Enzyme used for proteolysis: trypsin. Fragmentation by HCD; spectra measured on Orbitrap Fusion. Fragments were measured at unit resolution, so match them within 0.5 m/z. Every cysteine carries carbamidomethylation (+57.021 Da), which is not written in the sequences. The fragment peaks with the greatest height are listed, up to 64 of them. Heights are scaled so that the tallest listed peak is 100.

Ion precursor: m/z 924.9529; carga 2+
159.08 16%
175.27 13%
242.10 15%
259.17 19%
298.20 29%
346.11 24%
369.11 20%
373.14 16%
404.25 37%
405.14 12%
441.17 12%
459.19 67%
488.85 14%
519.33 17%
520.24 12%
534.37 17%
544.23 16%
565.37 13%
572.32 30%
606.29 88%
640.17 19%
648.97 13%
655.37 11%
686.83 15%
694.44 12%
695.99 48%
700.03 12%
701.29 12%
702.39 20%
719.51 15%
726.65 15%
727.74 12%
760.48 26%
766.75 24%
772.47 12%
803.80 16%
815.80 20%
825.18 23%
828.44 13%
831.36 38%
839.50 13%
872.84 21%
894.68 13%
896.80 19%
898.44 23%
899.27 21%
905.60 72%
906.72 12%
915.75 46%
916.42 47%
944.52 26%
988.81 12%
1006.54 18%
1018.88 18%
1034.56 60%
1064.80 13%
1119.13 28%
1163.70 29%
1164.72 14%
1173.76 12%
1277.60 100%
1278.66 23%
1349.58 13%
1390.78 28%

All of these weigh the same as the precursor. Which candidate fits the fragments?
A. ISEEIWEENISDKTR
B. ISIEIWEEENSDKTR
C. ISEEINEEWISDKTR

The answer is C, ISEEINEEWISDKTR. Matching b and y ions: 12 for A, 5 for B and 18 for C.

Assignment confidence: confident
Ions assigned: 159.08 Imm-W, 175.27 y1, 259.17 y2-17, 404.25 y3, 405.14 y3+i, 441.17 b4-18, 459.19 b4, 519.33 y4, 544.23 a5, 572.32 b5, 606.29 y5, 695.99 y11(2+), 702.39 y6-17, 719.51 y6, 760.48 y12(2+), 825.18 y13(2+), 905.60 y7, 906.72 y7+i, 915.75 precursor-18(2+), 944.52 b8, 1034.56 y8, 1163.70 y9, 1164.72 y9+i, 1277.60 y10, 1278.66 y10+i, 1390.78 y11